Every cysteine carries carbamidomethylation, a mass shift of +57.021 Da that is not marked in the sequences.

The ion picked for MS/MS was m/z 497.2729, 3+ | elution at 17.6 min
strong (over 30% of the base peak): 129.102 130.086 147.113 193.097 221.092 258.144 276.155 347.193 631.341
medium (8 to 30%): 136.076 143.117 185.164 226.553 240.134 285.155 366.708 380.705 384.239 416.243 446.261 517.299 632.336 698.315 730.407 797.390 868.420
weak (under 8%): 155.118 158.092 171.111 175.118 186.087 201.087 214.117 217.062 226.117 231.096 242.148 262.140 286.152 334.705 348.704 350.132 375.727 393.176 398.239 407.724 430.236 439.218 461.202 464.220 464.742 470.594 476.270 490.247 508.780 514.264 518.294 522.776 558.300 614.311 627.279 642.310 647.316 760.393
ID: M(ox)NKKELVNAVAEK (99%)
Mods: oxidation on M1
Formula: C63H112N18O21S
Calculated mass: 1488.7970 Da
Bonds covered: 8 of 12
Species: Fervidobacterium pennivorans
Measured neutral mass: 1488.797 Da
Residues the ladder does not order: M1-E5
Ion assignments:
y1-H2O	129.102
y1-NH3	130.086
int. AV-CO	143.117
y1	147.113
int. NA-CO	158.092
int. AV	171.111
int. NA	186.087
int. AE	201.087
int. VN	214.117
int. AVA	242.148
y2-H2O	258.144
y2	276.155
int. VNA	285.155
y3	347.193
b6^2	380.705
int. LVNA	398.239
b7^2	430.236
y4	446.261
b9-NH3^2	514.264
y5	517.299
b9^2	522.776
y6-NH3	614.311
y6	631.341
b5	647.316
y7	730.407
b6	760.393

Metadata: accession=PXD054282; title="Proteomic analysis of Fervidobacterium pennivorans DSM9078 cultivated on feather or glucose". Sampled organism(s): Fervidobacterium pennivorans DSM 9078. Recorded for this sample: strain: DSM 9078; genome: CP003260. The sample was digested using trypsin. Recorded on Orbitrap Exploris 480.